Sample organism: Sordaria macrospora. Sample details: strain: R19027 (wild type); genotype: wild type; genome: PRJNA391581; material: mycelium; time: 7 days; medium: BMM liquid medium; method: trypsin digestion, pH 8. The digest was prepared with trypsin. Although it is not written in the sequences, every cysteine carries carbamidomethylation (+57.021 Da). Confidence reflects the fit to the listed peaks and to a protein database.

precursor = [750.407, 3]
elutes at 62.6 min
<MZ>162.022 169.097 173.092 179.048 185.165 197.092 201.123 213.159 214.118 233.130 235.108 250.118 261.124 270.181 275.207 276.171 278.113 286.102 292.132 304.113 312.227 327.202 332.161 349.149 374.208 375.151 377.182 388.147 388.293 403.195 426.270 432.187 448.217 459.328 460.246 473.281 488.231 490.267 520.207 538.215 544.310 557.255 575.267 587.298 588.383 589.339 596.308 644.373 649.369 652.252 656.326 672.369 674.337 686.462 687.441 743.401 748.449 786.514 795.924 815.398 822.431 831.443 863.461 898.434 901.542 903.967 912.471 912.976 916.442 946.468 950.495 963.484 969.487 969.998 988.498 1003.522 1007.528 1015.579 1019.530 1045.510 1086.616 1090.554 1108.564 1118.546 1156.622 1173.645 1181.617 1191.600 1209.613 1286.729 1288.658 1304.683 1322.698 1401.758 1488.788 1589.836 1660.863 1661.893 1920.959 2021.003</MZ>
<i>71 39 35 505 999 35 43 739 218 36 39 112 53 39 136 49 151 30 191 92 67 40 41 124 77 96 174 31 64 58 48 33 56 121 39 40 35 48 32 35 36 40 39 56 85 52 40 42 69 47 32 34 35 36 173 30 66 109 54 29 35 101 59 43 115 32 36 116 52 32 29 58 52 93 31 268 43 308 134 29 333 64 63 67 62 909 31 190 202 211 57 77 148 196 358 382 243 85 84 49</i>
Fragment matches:
  185.165 a2
  1173.645 y11
  213.159 b2
  1589.836 y15
  1488.788 y14
  1086.616 y10
  1015.579 y9
  1660.863 y16
  214.118 int(VN)
  1286.729 y12
  1401.758 y13
  377.182 int(VNY)
  687.441 y6
  278.113 int(NY)
  275.207 y2
  349.149 int(NYA)
  459.328 y4
  901.542 y8
  250.118 int(NY-CO)
  786.514 y7
  375.151 int(ATSD)
  304.113 int(TSD)
  1920.959 y18-NH3
  312.227 b3
  388.293 y3
  1156.622 y11-NH3
  963.484 b9
  448.217 int(VNYA)
  969.487 y18 2+
  589.339 b5
  490.267 int(IVNY)
  426.270 b4
  201.123 int(IS)
  327.202 int(IVN)
  235.108 int(YA)
  912.471 y17 2+
  173.092 int(AT)
  822.431 y16-NH3 2+
  903.967 y17-NH3 2+
  388.147 int(SAND)
  743.401 b7-H2O
  286.102 int(TSD-H2O)
ID: VIVNYATSDISANDVVQ[+0.9840]AIKK
Est. probability: 0.98
Intensity explained: 63%
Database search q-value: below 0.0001
From protein: Putative trihydroxynaphthalene reductase (tih, A7DWM6)
Residues: 56-76
Residues the ladder does not order: V1-I2, V16-Q17